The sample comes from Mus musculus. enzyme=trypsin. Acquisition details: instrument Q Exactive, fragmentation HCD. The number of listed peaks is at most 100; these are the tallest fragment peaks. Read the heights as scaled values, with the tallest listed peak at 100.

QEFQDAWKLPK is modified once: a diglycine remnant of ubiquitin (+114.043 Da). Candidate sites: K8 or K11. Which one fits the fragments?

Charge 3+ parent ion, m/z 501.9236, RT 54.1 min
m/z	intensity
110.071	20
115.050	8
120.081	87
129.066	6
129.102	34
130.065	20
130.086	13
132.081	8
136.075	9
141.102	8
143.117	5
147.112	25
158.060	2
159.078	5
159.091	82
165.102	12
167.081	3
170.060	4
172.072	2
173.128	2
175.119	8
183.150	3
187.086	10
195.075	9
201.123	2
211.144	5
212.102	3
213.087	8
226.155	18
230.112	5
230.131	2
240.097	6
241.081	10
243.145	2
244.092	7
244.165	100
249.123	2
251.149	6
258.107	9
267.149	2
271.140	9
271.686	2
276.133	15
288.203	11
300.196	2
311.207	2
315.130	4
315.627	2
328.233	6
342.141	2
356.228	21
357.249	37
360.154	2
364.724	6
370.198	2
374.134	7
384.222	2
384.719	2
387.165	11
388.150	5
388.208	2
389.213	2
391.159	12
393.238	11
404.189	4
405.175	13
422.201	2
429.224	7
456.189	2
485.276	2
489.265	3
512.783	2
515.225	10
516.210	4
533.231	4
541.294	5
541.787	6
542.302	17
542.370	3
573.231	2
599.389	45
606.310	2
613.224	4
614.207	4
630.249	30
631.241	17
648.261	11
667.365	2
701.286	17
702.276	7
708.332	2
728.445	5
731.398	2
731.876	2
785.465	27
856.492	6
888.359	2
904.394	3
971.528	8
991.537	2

The site turns out to be K8: QEFQDAWK[GG]LPK. It is K8, and not K11, that fits y1 at 147.112, y2 at 244.165 and y3 at 357.249.

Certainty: confident
Assigned peaks: 147.112 y1 +K | 244.165 y2 +P | 357.249 y3 +L | 599.389 y4 +K[GG] | 300.196 y4++ | 785.465 y5 +W | 393.238 y5++ | 856.492 y6 +A | 971.528 y7 +D | 258.107 b2 +QE | 405.175 b3 +F | 533.231 b4 +Q | 648.261 b5 +D | 129.102 y1-H2O | 130.086 y1-NH3 | 226.155 y2-H2O | 384.719 y5-NH3++ | 541.294 y8-H2O++ | 541.787 y8-NH3++ | 240.097 b2-H2O | 241.081 b2-NH3 | 387.165 b3-H2O | 388.150 b3-NH3 | 515.225 b4-H2O | 516.210 b4-NH3 | 630.249 b5-H2O | 701.286 b6-H2O | 702.276 b6-NH3 | 230.112 a2 | 183.150 internal-LP-CO | 211.144 internal-LP | 244.092 internal-QD | 276.133 internal-FQ | 315.130 internal-QDA | 328.233 internal-K[GG]L-CO | 356.228 internal-K[GG]L | 391.159 internal-FQD | 429.224 internal-WK[GG] | 120.081 immonium F | 159.091 immonium W